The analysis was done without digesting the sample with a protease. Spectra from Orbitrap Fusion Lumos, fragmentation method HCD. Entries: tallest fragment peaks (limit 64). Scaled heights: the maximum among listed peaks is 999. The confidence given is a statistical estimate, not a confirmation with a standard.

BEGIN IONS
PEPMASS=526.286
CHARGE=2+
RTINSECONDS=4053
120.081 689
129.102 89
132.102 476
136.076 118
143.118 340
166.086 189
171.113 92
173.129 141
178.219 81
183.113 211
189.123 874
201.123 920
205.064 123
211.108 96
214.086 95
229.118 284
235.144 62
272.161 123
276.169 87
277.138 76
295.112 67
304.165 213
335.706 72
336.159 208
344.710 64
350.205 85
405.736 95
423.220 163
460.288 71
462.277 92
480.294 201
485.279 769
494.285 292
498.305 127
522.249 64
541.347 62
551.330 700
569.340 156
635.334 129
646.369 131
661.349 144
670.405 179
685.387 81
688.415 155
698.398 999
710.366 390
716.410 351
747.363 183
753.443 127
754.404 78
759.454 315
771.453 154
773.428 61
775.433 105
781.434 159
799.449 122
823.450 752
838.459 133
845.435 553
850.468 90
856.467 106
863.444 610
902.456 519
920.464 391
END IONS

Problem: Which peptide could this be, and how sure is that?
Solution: {"EVIRAFM[+15.9949]GL": "confident, 99%"}

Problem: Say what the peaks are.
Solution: 120.08 immonium F | 132.10 y1 | 171.11 y2-H2O | 189.12 y2 | 201.12 a2 | 205.06 M[+15.9949]G internal | 211.11 b2-H2O | 229.12 b2 | 272.16 y3-CH4SO | 276.17 b5-H2O++ | 295.11 FM[+15.9949] internal | 336.16 y3 | 423.22 b7-H2O++ | 480.29 b4-H2O | 494.29 parent-CH4SO++ | 498.31 b4 | 522.25 RAFM[+15.9949] internal | 541.35 a5 | 551.33 b5-H2O | 569.34 b5 | 646.37 y6-CH4SO | 688.42 a6 | 698.40 b6-H2O | 710.37 y6 | 716.41 b6 | 759.45 y7-CH4SO | 799.45 b7-CH4SO | 823.45 y7 | 845.44 b7-H2O | 856.47 b8-CH4SO | 863.44 b7 | 902.46 b8-H2O | 920.46 b8